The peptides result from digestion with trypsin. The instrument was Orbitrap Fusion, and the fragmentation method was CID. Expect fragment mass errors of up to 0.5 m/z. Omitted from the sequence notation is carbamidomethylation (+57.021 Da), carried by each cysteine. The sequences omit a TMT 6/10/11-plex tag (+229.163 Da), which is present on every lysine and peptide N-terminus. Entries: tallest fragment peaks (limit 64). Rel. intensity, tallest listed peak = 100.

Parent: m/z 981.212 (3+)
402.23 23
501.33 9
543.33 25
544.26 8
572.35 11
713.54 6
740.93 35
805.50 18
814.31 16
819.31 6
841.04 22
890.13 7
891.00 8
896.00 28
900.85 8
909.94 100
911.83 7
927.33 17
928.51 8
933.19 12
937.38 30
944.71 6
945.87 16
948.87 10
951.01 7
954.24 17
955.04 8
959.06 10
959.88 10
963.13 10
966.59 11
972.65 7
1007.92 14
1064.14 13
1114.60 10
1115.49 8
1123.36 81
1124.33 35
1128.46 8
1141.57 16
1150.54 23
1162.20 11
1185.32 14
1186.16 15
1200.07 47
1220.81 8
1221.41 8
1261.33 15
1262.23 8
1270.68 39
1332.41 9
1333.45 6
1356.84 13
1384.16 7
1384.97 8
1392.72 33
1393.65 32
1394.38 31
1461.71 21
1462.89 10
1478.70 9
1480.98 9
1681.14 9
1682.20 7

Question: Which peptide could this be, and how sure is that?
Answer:
1. GDVASCNTQVAEKPVLTAVPGITR 99%

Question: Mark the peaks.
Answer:
b2+: 402.23
b3+: 501.33
y5+: 543.33
y5+ isotope: 544.26
b4+: 572.35
y12++: 740.93
y13++: 805.50
y8+: 814.31
b6+: 819.31
y14++: 841.04
y15++: 891.00
b13-H2O++: 900.85
b13++: 909.94
y9+: 927.33
y9+ isotope: 928.51
b7+: 933.19
y16++: 954.24
b15++: 1007.92
y11+: 1123.36
y11+ isotope: 1124.33
b18-H2O++: 1141.57
b18++: 1150.54
b9+: 1162.20
y20++: 1185.32
b19++: 1200.07
y21++: 1221.41
b10+: 1261.33
b10+ isotope: 1262.23
y22++: 1270.68
b11+: 1332.41
b11+ isotope: 1333.45
b23++: 1384.16
b12+: 1461.71
b12+ isotope: 1462.89
y12+: 1480.98

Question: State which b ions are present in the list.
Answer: b2, b3, b4, b6, b7, b9, b10, b11, b12, b13, b15, b18, b19 and b23.

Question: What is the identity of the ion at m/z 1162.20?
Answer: m/z 1162.20 corresponds to b9+, i.e. the first 9 residues (GDVASCNTQ), charge 1+.

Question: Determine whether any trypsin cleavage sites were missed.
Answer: None present.